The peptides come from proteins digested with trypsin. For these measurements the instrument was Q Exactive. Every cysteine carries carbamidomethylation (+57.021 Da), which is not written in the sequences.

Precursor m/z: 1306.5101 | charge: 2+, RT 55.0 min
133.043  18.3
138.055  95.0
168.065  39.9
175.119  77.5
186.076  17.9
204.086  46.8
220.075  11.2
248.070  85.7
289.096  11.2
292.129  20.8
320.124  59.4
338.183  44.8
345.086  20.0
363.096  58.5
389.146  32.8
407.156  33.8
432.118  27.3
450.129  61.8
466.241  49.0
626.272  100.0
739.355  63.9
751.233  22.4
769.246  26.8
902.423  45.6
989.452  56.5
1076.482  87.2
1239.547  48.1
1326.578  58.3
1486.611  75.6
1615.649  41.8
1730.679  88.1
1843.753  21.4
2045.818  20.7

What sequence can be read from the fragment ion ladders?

Precursor record: m/z 1306.5101 | charge 2+ | neutral mass 2611.006 Da.

The y ions, taken from the C-terminus, build up from water plus a proton (19.018):
y1 175.119: +156.101 = R
y2 338.183: +163.064 = Y
y3 466.241: +128.058 = Q
y4 626.272: +160.031 = C(+57.02)
y5 739.355: +113.083 = L/I
y6 902.423: +163.068 = Y
y7 989.452: +87.029 = S
y8 1076.482: +87.030 = S
y9 1239.547: +163.065 = Y
y10 1326.578: +87.031 = S
y11 1486.611: +160.033 = C(+57.02)
y12 1615.649: +129.038 = E
y13 1730.679: +115.030 = D
y14 1843.753: +113.074 = L/I
y16 2045.818: +202.065 = a gap that fits A + M, or D + S (order open)
The whole peptide (MH+) lies 566.19 above the last y ion, matching residues not identified by this step

Take a proton (1.007) as the start and read the b series from the N-terminus:
b? 320.124: +319.117 = residues not identified by this step
b? 407.156: +87.032 = S
b? 769.246: +362.090 = residues not identified by this step

b 407.156 plus y 2045.818 differs from the neutral mass plus two protons by 160.05 = C(+57.02)

Together the steps give <319.117>SC<202.065>LDECSYSSYLCQYR, with each open stretch written as its mass. L is written for L/I.

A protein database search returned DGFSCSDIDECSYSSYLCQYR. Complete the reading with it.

DGF accounts for the 319.117 gap (calc. 319.117).
SD accounts for the 202.065 gap (calc. 202.059).
Peptide mass: 2610.994 Da (calculated).

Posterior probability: 99%
Peak annotations: 175.12 (y(1)), 338.18 (y(2)), 466.24 (y(3)), 626.27 (y(4)), 739.36 (y(5)), 902.42 (y(6)), 989.45 (y(7)), 1076.48 (y(8)), 1239.55 (y(9)), 1326.58 (y(10)), 1486.61 (y(11)), 1615.65 (y(12)), 1730.68 (y(13)), 1843.75 (y(14)), 2045.82 (y(16)), 320.12 (b(3)), 407.16 (b(4)), 769.25 (b(7)), 389.15 (b(4)-H2O), 751.23 (b(7)-H2O), 292.13 (a(3)), 220.08 (int. SC-CO), 248.07 (int. SC), 289.10 (int. CQ), 345.09 (int. CSD-H2O), 363.10 (int. CSD), 450.13 (int. SCSD), 133.04 (Imm-C(cam))